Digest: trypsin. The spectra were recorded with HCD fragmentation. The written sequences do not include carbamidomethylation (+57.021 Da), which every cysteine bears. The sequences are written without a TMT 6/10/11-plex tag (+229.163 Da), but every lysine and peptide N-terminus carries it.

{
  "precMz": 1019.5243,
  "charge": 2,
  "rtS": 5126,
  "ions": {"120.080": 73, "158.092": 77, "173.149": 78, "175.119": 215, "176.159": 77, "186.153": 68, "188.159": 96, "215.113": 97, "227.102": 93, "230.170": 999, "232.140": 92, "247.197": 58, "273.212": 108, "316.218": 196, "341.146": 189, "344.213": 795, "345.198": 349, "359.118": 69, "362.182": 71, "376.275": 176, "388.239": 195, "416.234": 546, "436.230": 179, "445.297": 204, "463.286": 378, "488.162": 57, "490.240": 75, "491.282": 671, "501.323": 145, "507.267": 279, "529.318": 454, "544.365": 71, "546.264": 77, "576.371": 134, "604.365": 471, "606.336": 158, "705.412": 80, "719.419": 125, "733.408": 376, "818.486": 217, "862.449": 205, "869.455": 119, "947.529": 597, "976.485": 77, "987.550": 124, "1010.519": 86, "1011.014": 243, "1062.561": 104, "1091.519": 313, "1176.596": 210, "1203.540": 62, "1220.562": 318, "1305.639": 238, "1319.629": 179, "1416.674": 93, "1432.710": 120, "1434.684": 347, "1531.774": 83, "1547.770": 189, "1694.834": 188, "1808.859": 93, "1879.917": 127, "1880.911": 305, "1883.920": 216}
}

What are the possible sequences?
- NFIEENDEVLVAGFGR - 99%

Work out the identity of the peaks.
175.119 y1
232.140 y2
436.230 y4
507.267 y5
606.336 y6
719.419 y7
818.486 y8
947.529 y9
1062.561 y10
1176.596 y11
1305.639 y12
1434.684 y13
1547.770 y14
1694.834 y15
344.213 b1
491.282 b2
604.365 b3
733.408 b4
862.449 b5
976.485 b6
1091.519 b7
1220.562 b8
1319.629 b9
1432.710 b10
1531.774 b11
158.092 y1-NH3
215.113 y2-NH3
362.182 y3-NH3
490.240 y5-NH3
1416.674 y13-H2O
1203.540 b8-NH3
316.218 a1
463.286 a2
576.371 a3
705.412 a4
1010.519 p-H2O++
1011.014 p-NH3++
359.118 internal END
488.162 internal EEND
120.080 immonium F
230.170 intact tag

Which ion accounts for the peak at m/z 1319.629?
m/z 1319.629 is labelled b9, which refers to the first 9 residues (NFIEENDEV), charge 1+.